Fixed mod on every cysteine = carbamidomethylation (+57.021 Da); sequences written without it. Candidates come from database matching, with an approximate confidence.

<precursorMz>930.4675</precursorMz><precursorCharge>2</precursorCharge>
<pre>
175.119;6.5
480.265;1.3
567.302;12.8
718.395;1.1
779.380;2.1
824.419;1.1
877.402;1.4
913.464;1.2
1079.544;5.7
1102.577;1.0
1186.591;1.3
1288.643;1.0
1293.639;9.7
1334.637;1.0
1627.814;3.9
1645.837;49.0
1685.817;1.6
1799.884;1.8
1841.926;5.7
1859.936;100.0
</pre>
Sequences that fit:
  VDGPWWALRPDSPAHR (confidence 0.90)
Modifications: none
Monoisotopic mass: 1858.9227 Da
Precursor mass error: -1.2 ppm
Share of listed intensity explained: 90%
Bond coverage: 5 of 15
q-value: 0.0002
Neutral mass: 1858.920 Da
Residues the ladder does not order: V1-D2, G3-R9, P10-D11, P13-H15
Ions assigned:
y1	175.119
y4	480.265
y5	567.302
y7	779.380
y14	1645.837
b11	1293.639
b15	1685.817
y10-NH3	1102.577
y11-NH3	1288.643
y14-H2O	1627.814
parent	1859.936

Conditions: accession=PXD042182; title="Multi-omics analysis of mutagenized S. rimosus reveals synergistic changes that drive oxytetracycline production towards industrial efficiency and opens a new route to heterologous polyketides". Sample origin: Streptomyces rimosus subsp. rimosus. Experimental condition: material: cells. The digestion used trypsin. Spectra were acquired on Q Exactive HF. Note that fragments of known charge are reported as if singly charged.